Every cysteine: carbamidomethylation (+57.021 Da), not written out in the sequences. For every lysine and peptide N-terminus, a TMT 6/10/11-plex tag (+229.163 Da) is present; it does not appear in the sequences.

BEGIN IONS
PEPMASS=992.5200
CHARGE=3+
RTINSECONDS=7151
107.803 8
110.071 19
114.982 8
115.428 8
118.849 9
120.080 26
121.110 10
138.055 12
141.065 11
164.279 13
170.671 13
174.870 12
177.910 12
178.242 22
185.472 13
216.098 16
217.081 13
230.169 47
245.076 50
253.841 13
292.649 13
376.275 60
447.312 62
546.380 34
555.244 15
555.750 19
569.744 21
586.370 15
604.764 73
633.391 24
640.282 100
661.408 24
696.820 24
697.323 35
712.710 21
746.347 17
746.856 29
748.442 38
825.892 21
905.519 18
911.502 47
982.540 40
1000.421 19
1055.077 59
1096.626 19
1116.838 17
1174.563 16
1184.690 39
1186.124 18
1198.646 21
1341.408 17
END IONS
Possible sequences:
#1 EDCPGPN[+0.9840]HAALVTGAAPAQAALWAK (good)
Modified residues: deamidation on N7; Formula: C126[13C]8H209N33[15N]2O39S; Theoretical neutral mass: 2974.5377 Da; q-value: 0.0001; From protein: Nicotinate-nucleotide pyrophosphorylase [carboxylating] (QPRT, A0ABI8AAB2); Species: Felis catus; Measured neutral mass: 2974.538 Da; Stretches of unproven order: E1-N7, H8-A9, V12-A16, P17-L22
Peak identities: 376.275 y1, 447.312 y2, 633.391 y3, 1184.690 y9, 1000.421 b7, 604.764 b9²⁺, 640.282 b10²⁺, 696.820 b11²⁺, 110.071 immonium H, 230.169 intact tag, 697.323 b11²⁺+i

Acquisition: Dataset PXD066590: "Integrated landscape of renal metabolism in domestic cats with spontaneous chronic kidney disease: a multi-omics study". The biological source of the sample is Felis catus. Recorded for this sample: material: kidney cortex. Proteolysis was carried out with trypsin. Mass spectrometer used: Orbitrap Fusion Lumos.